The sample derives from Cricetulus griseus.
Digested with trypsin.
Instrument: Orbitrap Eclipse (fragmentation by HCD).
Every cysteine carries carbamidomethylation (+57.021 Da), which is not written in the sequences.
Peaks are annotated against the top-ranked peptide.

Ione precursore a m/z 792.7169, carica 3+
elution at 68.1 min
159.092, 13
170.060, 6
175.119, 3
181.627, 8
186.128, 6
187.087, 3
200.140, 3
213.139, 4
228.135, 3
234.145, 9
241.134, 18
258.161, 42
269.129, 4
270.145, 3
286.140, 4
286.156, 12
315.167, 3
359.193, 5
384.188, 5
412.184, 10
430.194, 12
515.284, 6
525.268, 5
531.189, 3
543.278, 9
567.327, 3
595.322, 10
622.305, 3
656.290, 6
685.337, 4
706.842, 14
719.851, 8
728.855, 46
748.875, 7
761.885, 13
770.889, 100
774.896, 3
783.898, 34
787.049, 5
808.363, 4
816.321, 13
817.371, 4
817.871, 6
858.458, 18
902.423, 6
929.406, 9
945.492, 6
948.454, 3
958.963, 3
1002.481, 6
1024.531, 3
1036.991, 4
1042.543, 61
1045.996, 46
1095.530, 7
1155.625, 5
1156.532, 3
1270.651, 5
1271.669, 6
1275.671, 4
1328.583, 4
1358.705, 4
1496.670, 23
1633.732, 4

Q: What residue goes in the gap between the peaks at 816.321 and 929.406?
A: The gap equals 113.085 and corresponds to leucine or isoleucine (L/I), which has a residue mass of 113.084.

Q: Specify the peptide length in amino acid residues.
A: 22 residues.

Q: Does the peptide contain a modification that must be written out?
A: None.

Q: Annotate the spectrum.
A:
y2 +SK	234.145
y6	656.290
y7 +C	816.321
y8 +I	929.406
y10 +NI	1156.532
y12 +GD	1328.583
y14 +PA	1496.670
y15 +H	1633.732
y15^2+	817.371
y17^2+ +AV	902.423
y18^2+ +L	958.963
y19^2+ +S	1002.481
y20^2+ +S	1045.996
y21^2+ +V	1095.530
b2 +WV	286.156
y15-H2O^2+	808.363
y20-H2O^2+	1036.991
a2	258.161
int. SSLA	359.193
Imm-W	159.092
y15^2+ iso1	817.871

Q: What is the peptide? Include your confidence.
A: WVSSLAVHPAGDNIICGSYDSK [confident]

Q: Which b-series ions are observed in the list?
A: b2.

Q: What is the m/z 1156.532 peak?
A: Assignment for m/z 1156.532: y10, i.e. the last 10 residues (NIICGSYDSK), charge 1+.

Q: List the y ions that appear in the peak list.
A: y2, y6, y7, y8, y10, y12, y14, y15, y17, y18, y19, y20 and y21.